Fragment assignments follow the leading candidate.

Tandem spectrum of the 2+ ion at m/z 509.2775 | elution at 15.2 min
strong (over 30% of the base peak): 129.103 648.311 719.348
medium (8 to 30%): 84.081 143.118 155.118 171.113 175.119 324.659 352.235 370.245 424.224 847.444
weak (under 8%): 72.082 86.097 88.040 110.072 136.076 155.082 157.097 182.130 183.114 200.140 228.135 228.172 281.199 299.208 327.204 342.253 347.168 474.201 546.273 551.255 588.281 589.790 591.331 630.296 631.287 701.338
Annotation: 175.12 [y_1], 347.17 [y_3], 551.26 [y_5], 648.31 [y_6], 324.66 [y_6++], 719.35 [y_7], 847.44 [y_8], 424.22 [y_8++], 171.11 [b_2], 299.21 [b_3], 370.25 [b_4], 630.30 [y_6-H2O], 631.29 [y_6-NH3], 701.34 [y_7-H2O], 281.20 [b_3-H2O], 352.24 [b_4-H2O], 143.12 [a_2], 155.08 [internal PG], 200.14 [internal KA], 228.17 [internal VK], 474.20 [internal PGFGD], 72.08 [V immonium], 84.08 [K-NH3 immonium], 88.04 [D immonium]
Potential peptides:
#1 AVKAPGFGDR - 0.99
Modified residues: none
Formula: C45H72N14O13
Precursor mass error: +0.1 ppm
Bond coverage: 6 of 9
Neutral mass: 1016.540 Da
Cleavage: one end was not made by the enzyme
Order not shown by the fragments: A1-V2, G6-F7, G8-D9

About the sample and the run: Digestion of the proteins employed trypsin. Spectra were recorded on Q Exactive using HCD fragmentation.